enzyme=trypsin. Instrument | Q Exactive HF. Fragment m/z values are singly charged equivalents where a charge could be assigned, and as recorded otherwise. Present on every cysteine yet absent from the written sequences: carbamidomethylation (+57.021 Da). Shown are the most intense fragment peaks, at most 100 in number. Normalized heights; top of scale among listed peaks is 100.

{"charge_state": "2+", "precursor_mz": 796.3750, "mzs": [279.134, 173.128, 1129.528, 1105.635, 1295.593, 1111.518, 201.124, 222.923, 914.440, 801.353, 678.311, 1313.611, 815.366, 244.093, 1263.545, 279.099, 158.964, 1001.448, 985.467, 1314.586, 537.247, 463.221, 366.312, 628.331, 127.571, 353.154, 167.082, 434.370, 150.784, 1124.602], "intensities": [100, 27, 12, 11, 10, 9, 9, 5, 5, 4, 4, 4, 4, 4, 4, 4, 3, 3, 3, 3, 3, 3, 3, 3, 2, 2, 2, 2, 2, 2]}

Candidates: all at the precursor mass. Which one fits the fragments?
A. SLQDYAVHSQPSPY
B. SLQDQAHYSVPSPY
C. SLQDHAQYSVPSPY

Choice A, SLQDYAVHSQPSPY.

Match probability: 0.99
Annotated peaks: a_2 at 173.128, b_2 at 201.124, int QD at 244.093, int DY at 279.099, y_2 at 279.134, int HSQ at 353.154, y_4 at 463.221, b_6 at 678.311, y_7 at 815.366, b_8 at 914.440, y_9 at 985.467, b_10-H2O at 1111.518, b_10 at 1129.528, y_11 at 1263.545, b_12-H2O at 1295.593, b_12 at 1313.611